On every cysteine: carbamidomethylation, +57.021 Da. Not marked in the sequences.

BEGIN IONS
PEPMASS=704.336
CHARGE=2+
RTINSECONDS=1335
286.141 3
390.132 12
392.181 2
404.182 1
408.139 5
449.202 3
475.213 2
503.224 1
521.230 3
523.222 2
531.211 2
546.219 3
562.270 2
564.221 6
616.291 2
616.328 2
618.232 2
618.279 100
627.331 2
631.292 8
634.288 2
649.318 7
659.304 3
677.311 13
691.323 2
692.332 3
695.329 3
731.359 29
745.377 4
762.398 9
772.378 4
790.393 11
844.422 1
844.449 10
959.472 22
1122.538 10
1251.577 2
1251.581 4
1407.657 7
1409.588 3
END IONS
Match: GVEYDLLPWCR, 0.99
Modified residues: only the fixed ones; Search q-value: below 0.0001; Protein match: Aldo/keto reductase (Amuc_1775, B2UMN7); Location: 171-181; Observed mass: 1406.657 Da; Order not fixed by the main ion series: G1-V2, W9-R11
Peak identities: 521.23 (y3), 618.28 (y4), 731.36 (y5), 844.45 (y6), 959.47 (y7), 1122.54 (y8), 1251.58 (y9), 286.14 (b3), 449.20 (b4), 564.22 (b5), 677.31 (b6), 790.39 (b7), 546.22 (b5-18), 659.30 (b6-18), 772.38 (b7-18), 649.32 (a6), 762.40 (a7), 695.33 (prec-18^2+), 392.18 (internal VEY), 408.14 (internal EYD)

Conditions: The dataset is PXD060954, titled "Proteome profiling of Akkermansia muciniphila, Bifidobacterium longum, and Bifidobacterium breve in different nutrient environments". This sample is of Akkermansia muciniphila ATCC BAA-835 origin. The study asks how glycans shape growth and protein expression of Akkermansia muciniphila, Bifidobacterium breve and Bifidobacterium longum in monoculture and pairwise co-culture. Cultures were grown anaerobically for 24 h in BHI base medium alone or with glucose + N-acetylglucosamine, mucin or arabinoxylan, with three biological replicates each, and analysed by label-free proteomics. Sample details: strain: ATCC BAA-835; treatment: monoculture; medium: BHI base medium; material: cell pellet; time: 24 h. The peptides come from proteins digested with trypsin. Analysis was carried out on timsTOF Pro.